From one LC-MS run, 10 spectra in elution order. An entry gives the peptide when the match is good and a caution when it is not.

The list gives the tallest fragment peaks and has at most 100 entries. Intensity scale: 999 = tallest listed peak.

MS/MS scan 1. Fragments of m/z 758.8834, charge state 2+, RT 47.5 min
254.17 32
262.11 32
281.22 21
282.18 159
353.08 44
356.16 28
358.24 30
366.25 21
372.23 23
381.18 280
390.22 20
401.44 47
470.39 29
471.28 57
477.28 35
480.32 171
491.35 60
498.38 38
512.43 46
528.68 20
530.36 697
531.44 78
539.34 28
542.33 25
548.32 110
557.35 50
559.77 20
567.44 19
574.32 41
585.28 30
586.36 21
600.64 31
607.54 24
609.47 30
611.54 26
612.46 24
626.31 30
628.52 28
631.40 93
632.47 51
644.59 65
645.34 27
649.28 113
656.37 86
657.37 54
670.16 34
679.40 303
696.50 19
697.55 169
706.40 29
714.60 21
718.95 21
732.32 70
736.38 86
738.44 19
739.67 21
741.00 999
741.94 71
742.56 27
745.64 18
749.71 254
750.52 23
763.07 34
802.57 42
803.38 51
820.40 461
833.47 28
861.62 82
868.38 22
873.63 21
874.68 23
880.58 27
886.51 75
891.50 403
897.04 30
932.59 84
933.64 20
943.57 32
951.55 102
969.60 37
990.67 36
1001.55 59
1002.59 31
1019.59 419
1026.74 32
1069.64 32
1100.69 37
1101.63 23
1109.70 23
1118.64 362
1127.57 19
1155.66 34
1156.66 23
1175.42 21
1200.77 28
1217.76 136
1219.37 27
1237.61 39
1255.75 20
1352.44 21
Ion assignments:
390.22  y3 +QDK
491.35  y4 +T
548.32  y5 +G
649.28  y6 +T
820.40  y8 +GN
891.50  y9 +A
1019.59  y10 +Q
1118.64  y11 +V
1217.76  y12 +V
498.38  b4
697.55  b6 +QA
969.60  b9 +GNT
1026.74  b10 +G
1127.57  b11 +T
1255.75  b12 +Q
372.23  y3-H2O
530.36  y5-H2O
631.40  y6-H2O
1001.55  y10-H2O
1100.69  y11-H2O
1200.77  y12-NH3
282.18  b2-H2O
381.18  b3-H2O
480.32  b4-H2O
679.40  b6-H2O
736.38  b7-H2O
951.55  b9-H2O
1109.70  b11-H2O
1237.61  b12-H2O
470.39  a4
749.71  parent-H2O²⁺
531.44  y5-H2O M+1
Sequences that fit: {"E[Carbamidomethyl]LVVQAGNTGTQDK": "low", "[Carbamidomethyl]-ELVVQAGNTGTQDK": "very low"}

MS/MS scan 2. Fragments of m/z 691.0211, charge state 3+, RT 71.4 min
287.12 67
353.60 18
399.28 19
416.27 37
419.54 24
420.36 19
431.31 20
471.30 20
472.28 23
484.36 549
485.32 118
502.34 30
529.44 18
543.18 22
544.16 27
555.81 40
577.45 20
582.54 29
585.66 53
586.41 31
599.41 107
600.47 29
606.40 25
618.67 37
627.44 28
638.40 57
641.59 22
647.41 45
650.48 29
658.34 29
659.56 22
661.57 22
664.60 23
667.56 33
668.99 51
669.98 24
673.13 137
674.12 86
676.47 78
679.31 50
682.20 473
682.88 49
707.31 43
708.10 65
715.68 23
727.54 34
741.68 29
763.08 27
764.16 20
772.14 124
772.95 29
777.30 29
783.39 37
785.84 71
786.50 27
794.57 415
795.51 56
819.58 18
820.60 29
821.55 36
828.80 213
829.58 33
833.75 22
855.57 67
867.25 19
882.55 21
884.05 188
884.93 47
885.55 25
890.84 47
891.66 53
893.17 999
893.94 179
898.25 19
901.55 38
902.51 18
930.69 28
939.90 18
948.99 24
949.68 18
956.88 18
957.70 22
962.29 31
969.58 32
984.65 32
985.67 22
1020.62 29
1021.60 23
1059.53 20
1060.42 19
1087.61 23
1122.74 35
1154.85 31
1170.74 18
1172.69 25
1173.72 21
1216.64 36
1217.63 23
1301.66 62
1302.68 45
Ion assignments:
484.36  y4
599.41  y5 +D
727.54  y6 +K
855.57  y7 +Q
984.65  y8 +E
1170.74  y9 +W
650.48  y10²⁺ +E
772.14  y12²⁺ +EN
828.80  y13²⁺ +I
893.17  y14²⁺ +E
287.12  b2 +[Carbamidomethyl]-TK
416.27  b3 +E
658.34  b5 +IE
901.55  b7 +NE
1087.61  b8 +W
1216.64  b9 +E
673.13  b10²⁺ +Q
794.57  b12²⁺ +KD
884.05  y14-H2O²⁺
485.32  y4 M+1
600.47  y5 M+1
902.51  b7 M+1
985.67  y8 M+1
1217.63  b9 M+1
Sequences that fit: {"[Carbamidomethyl]-TKEIENEWEQKDPLVR": "medium"}

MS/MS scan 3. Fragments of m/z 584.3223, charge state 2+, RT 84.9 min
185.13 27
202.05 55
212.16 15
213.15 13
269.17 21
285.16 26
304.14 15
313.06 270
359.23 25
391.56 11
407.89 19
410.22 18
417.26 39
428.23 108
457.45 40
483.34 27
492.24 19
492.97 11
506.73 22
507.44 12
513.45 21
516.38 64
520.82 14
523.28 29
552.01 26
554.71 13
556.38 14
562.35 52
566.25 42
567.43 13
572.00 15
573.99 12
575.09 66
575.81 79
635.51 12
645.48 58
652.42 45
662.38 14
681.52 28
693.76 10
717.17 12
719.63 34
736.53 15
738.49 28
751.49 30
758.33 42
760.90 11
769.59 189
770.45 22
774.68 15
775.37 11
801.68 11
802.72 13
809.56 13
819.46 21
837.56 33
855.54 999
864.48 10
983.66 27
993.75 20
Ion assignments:
417.26  y3 +IER
516.38  y4 +V
645.48  y5 +E
855.54  y7 +PL
428.23  y7²⁺
983.66  y8 +Q
185.13  b2 +[Delta:H(2)C(2)]-TG
313.06  b3 +Q
523.28  b5 +PL
652.42  b6 +E
751.49  b7 +V
837.56  y7-H2O
285.16  a3
Sequences that fit: {"[Delta:H(2)C(2)]-TGQPLEVIER": "fairly high"}
Theoretical neutral mass: 1166.6295 Da; Share of listed intensity explained: 59%; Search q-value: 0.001; Residues the ladder does not order: T1-G2, P4-L5, I8-R10

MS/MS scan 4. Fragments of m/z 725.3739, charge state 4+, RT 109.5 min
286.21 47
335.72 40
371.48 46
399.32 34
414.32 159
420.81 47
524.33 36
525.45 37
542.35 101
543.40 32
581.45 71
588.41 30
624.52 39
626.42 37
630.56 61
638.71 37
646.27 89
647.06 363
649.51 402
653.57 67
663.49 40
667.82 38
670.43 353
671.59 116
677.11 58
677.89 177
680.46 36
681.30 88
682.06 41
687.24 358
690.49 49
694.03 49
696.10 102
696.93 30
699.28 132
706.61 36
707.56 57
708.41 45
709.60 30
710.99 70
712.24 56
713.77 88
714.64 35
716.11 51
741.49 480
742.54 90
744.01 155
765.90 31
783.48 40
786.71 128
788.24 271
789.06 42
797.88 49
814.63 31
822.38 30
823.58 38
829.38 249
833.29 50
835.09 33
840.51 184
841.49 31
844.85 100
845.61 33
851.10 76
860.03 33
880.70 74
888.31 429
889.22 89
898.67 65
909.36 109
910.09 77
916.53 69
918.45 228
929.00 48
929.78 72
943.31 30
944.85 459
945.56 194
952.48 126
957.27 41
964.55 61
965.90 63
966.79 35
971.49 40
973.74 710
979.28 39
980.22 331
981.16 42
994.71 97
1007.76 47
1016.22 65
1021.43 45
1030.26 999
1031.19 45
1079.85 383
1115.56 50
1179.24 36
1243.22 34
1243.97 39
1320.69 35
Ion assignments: -
Sequences that fit: none found

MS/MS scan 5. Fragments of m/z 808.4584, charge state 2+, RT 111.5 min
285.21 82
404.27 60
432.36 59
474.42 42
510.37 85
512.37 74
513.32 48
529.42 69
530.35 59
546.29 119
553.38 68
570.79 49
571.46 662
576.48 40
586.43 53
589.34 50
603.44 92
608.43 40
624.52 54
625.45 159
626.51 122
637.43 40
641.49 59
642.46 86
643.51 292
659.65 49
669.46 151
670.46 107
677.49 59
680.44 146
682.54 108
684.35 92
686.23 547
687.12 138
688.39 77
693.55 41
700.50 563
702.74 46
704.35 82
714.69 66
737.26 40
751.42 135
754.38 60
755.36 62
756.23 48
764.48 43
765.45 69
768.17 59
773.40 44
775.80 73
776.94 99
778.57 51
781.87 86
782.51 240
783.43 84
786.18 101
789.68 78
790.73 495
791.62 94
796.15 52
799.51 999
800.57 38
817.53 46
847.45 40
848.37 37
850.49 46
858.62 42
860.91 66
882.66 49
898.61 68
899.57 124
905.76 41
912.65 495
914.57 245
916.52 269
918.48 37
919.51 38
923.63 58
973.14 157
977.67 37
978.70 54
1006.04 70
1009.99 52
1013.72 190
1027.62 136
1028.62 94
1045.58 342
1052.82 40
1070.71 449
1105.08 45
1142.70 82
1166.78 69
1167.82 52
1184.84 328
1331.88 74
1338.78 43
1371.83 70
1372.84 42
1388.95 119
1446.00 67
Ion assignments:
474.42  y4
571.46  y5 +P
700.50  y6 +E
912.65  y8 +IV
1013.72  y9 +T
1070.71  y10 +G
1184.84  y11 +N
1331.88  y12 +F
1388.95  y13 +G
1446.00  y14 +G
285.21  b3 +[Carbamidomethyl]-LGG
432.36  b4 +F
546.29  b5 +N
603.44  b6 +G
704.35  b7 +T
817.53  b8 +I
916.52  b9 +V
1045.58  b10 +E
1142.70  b11 +P
553.38  y5-H2O
682.54  y6-H2O
782.51  y7-NH3
1166.78  y11-H2O
1371.83  y13-NH3
529.42  b5-NH3
586.43  b6-NH3
898.61  b9-H2O
899.57  b9-NH3
1027.62  b10-H2O
1338.78  b13-H2O
404.27  a4
783.43  y7-NH3 M+1
1372.84  y13-NH3 M+1
Sequences that fit: {"[Carbamidomethyl]-LGGFNGTIVEPTILK": "low"}

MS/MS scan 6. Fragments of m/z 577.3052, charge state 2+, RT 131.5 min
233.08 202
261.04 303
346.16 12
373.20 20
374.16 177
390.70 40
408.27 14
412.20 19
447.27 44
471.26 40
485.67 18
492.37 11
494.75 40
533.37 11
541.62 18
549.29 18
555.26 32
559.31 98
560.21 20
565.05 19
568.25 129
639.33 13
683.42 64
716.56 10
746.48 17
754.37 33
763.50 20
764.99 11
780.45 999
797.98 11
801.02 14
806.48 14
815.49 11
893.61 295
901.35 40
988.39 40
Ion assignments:
555.26  y4
683.42  y5 +Q
780.45  y6 +P
390.70  y6²⁺
447.27  y7²⁺ +L
374.16  b3 +[Delta:H(2)C(2)]-AYL
471.26  b4 +P
763.50  y6-NH3
233.08  a2
261.04  y2 or b2
893.61  y7 or b7
568.25  parent-H2O²⁺
Sequences that fit: {"[Delta:H(2)C(2)]-AYLPQFFNK": "fairly high"}
Theoretical neutral mass: 1152.5968 Da; Share of listed intensity explained: 81%; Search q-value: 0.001; Residues the ladder does not order: A1-Y2, F6-K9

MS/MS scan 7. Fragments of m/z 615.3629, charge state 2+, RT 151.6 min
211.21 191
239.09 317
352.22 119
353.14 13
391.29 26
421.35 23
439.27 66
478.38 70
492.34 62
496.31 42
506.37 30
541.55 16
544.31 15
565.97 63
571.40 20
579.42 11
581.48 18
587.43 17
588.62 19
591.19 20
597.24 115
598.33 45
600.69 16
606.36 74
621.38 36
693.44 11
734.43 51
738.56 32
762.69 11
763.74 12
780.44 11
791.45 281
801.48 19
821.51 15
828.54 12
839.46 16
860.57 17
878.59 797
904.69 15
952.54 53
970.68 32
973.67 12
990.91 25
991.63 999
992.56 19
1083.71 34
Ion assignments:
391.29  y3 +MIK
492.34  y4 +T
621.38  y5 +E
734.43  y6 +I
791.45  y7 +G
878.59  y8 +S
991.63  y9 +I
239.09  b2 +[Delta:H(2)C(2)]-VL
352.22  b3 +I
439.27  b4 +S
738.56  b7 +GIE
970.68  b9 +TM
1083.71  b10 +I
421.35  b4-H2O
478.38  b5-H2O
952.54  b9-H2O
211.21  a2
606.36  parent-H2O²⁺
353.14  b3 M+1
992.56  y9 M+1
Sequences that fit: {"[Delta:H(2)C(2)]-VLISGIETMIK": "low"}

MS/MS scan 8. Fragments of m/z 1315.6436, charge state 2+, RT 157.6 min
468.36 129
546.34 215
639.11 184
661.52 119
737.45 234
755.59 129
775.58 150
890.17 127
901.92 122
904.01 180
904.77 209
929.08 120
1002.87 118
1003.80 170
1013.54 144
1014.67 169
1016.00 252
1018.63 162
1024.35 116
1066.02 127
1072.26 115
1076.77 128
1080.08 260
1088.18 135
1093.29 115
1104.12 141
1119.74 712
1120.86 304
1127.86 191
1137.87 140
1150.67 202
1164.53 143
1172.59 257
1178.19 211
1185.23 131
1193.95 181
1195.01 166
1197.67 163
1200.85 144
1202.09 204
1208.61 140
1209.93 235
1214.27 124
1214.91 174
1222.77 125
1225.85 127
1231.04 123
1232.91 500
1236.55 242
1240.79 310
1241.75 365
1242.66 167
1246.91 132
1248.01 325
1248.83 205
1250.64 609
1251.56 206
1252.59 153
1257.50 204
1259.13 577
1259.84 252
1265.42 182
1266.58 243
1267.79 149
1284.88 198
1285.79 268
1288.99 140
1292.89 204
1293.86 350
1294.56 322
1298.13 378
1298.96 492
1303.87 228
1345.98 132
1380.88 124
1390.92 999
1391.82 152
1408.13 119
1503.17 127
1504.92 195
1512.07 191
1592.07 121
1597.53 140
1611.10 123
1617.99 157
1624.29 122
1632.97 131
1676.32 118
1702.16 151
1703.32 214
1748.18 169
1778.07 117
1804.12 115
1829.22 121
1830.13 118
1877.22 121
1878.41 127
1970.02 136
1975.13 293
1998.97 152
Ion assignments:
546.34  y5
661.52  y6 +D
1018.63  y9 +DEI
1119.74  y10 +T
1232.91  y11 +L
1303.87  y12 +A
1390.92  y13 +S
1632.97  y15 +EI
755.59  b7
1240.79  b11
1512.07  b14 +SAL
1285.79  y12-H2O
1222.77  b11-H2O
1380.88  b13-H2O
1120.86  y10 M+1
1391.82  y13 M+1
Sequences that fit: {"[Delta:H(2)C(2)]-ATDLQSIQDEISALTDEIDGISNR": "very low"}

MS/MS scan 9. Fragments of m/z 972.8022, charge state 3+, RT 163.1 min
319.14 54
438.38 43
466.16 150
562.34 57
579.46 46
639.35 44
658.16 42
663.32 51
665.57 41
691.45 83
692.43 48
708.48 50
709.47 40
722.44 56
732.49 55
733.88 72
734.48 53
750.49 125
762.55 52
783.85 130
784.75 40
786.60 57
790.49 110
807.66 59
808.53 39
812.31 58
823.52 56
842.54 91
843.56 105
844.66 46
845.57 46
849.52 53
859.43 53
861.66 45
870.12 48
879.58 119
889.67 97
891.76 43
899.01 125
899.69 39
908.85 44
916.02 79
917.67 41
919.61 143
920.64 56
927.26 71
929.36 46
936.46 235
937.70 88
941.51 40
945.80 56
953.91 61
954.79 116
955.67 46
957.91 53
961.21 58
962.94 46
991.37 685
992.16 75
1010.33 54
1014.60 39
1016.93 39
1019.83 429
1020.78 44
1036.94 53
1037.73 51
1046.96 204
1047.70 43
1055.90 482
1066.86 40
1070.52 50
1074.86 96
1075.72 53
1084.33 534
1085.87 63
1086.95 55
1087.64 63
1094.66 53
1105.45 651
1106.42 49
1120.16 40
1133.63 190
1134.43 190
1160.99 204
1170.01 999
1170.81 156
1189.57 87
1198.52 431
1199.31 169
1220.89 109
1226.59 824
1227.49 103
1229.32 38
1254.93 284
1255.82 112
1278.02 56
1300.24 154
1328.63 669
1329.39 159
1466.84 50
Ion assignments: -
Sequences that fit: unassigned

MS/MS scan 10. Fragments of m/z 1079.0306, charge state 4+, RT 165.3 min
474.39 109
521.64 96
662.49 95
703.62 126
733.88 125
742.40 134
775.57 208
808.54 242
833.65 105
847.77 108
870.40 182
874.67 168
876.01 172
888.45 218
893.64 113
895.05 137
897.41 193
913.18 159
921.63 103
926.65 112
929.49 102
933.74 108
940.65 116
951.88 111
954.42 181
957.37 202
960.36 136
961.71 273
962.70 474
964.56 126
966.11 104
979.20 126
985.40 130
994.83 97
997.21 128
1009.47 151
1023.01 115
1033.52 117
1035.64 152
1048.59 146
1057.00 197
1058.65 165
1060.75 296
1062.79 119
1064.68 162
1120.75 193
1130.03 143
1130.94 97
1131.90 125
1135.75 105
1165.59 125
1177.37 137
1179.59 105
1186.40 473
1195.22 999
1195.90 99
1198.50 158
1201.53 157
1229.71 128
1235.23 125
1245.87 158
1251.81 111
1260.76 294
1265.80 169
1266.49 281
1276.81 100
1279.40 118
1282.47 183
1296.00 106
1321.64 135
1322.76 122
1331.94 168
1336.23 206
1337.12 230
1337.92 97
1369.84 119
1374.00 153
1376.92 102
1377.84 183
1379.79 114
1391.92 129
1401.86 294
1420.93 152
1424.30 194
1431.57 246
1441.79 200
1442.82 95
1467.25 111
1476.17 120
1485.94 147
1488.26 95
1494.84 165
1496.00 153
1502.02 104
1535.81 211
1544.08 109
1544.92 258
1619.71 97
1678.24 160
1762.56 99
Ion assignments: -
Sequences that fit: no peptide assigned

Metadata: The analysed material came from Bacillus subtilis subsp. subtilis str. 168. Sample details: strain: 168 trp+; material: cells; extract: trypsin digest; method: LTQ Orbitrap Elite, CID. The enzyme used for digestion was trypsin. Fragmentation | CID. Fragments were measured at unit resolution, so match them within 0.5 m/z.